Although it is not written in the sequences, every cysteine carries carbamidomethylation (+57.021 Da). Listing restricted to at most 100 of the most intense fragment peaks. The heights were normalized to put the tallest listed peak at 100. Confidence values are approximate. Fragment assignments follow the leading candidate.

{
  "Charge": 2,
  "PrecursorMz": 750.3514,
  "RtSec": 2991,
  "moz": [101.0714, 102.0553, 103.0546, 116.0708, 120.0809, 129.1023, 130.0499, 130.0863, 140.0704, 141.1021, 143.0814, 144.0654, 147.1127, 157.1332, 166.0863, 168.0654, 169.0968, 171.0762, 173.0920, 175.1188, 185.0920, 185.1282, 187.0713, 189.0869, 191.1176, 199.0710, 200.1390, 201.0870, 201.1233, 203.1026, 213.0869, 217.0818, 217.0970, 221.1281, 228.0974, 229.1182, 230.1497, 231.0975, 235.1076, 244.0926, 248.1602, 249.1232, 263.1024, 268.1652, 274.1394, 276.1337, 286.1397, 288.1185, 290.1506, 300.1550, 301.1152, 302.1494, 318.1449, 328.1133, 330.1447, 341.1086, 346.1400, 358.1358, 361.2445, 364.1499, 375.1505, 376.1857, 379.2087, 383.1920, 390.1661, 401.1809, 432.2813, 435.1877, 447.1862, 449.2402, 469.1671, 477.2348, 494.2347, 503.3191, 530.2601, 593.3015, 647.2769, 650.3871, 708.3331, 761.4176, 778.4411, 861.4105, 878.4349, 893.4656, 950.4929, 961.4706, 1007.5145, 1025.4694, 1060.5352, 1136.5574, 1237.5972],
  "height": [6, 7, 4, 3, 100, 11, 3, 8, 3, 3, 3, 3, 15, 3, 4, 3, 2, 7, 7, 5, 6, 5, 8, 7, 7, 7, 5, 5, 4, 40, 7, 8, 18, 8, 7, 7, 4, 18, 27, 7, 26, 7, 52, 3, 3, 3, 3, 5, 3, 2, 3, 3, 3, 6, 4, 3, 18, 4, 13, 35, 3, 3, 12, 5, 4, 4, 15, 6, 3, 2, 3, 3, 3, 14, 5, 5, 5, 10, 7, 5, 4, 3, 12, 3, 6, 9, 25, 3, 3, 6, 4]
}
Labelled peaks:
101.07 imm Q
102.06 imm E
120.08 imm F
129.10 y1-H2O
130.09 y1-NH3
143.08 int. AA
147.11 y1
157.13 int. AL-CO
185.13 int. AL
187.07 int. EG
189.09 int. DT-CO
199.07 int. DT-H2O
203.10 int. TE-CO
213.09 int. TE-H2O
217.08 int. DT
230.15 y2-H2O
231.10 int. TE
235.11 a2
244.09 int. DQ
248.16 y2
263.10 b2
276.13 int. QF
288.12 int. TEG
290.15 int. FAA
301.12 int. GDQ
346.14 b3-H2O
358.14 int. GGDQ
361.24 y3
364.15 b3
432.28 y4
503.32 y5
650.39 y6
761.42 y7-NH3
778.44 y7
893.47 y8
950.49 y9
1007.51 y10
1136.56 y11
1237.60 y12
Interpretation: FDTEGGDQFAALTK (0.99)
Mods: none; Calculated mass: 1498.6940 Da; Mass error: -3.8 ppm; Bond coverage: 12 of 13; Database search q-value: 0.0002; Residues the ladder does not order: F1-D2

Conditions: Sample organism: Synechococcus elongatus PCC 7942 = FACHB-805. Conditions of this sample: strain: PCC 7942; material: isolated thylakoid membranes; genotype: wild type; medium: BG11; treatment: growth light (40 µmol photons m-2 s-1); time: 14 days. Proteins were proteolysed with trypsin. Note that the instrument was Q Exactive.